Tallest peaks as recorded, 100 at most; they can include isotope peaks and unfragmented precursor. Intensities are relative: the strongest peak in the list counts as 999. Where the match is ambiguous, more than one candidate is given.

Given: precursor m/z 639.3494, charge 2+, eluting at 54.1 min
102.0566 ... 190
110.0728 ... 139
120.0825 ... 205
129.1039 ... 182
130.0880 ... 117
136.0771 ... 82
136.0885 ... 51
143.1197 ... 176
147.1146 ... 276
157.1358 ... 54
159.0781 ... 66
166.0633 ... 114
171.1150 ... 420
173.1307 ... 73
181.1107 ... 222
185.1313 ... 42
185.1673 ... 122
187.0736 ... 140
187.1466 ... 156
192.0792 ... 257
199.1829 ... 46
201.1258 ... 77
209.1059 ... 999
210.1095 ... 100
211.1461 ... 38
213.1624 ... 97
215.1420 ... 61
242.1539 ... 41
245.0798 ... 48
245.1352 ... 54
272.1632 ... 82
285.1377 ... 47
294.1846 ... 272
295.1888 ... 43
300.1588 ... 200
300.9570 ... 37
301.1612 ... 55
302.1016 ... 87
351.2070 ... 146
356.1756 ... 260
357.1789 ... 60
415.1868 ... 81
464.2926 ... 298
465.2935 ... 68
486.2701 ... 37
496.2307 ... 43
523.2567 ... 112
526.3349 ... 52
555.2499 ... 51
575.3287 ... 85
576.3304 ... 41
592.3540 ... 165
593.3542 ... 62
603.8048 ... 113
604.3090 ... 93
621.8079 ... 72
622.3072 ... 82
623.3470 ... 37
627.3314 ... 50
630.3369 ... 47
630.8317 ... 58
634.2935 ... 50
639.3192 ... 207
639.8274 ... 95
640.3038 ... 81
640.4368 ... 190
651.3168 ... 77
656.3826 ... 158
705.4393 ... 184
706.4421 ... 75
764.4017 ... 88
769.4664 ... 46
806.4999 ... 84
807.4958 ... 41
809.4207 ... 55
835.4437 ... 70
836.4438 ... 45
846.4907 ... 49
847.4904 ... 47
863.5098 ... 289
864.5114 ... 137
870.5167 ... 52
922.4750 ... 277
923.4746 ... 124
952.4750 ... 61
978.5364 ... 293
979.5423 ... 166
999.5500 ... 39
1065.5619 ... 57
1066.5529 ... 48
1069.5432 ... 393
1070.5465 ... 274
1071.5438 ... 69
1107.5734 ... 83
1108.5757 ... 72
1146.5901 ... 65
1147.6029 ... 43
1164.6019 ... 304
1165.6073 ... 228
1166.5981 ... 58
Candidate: LGEDGTLQGLFK
ID confidence: 99%
Molecular formula: C57H92N14O19
Theoretical neutral mass: 1276.6663 Da
Matched intensity: 42%
Cleavages seen: 9 of 11
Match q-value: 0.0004
Precursor neutral mass: 1276.684 Da
Termini: one end was not made by the enzyme
Order not fixed by the main ion series: G5-T6, G9-L10
Identified fragments:
| m/z | ion |
|---|---|
| 102.0566 | imm E |
| 120.0825 | imm F |
| 129.1039 | y1-18 |
| 130.0880 | y1-17 |
| 143.1197 | a2 |
| 147.1146 | y1 |
| 171.1150 | b2 |
| 272.1632 | a3 |
| 294.1846 | y2 |
| 295.1888 | y2+i |
| 300.1588 | b3 |
| 301.1612 | b3+i |
| 302.1016 | int GED |
| 415.1868 | b4 |
| 464.2926 | y4 |
| 465.2935 | y4+i |
| 555.2499 | b6-18 |
| 575.3287 | y5-17 |
| 576.3304 | y5-17+i |
| 592.3540 | y5 |
| 593.3542 | y5+i |
| 630.3369 | p-18^2 |
| 630.8317 | p-17^2 |
| 705.4393 | y6 |
| 706.4421 | y6+i |
| 863.5098 | y8 |
| 864.5114 | y8+i |
| 978.5364 | y9 |
| 979.5423 | y9+i |
| 1107.5734 | y10 |
| 1108.5757 | y10+i |
| 1146.5901 | y11-18 |
| 1147.6029 | y11-18+i |
| 1164.6019 | y11 |
| 1165.6073 | y11+i |

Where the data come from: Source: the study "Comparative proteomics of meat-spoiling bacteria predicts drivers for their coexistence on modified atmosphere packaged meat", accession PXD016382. Sample details: material: bacterial cells; medium: meat simulation medium; time: exponential growth phase. Protein cleavage by trypsin. Instrument = Q Exactive HF-X; fragmentation = HCD.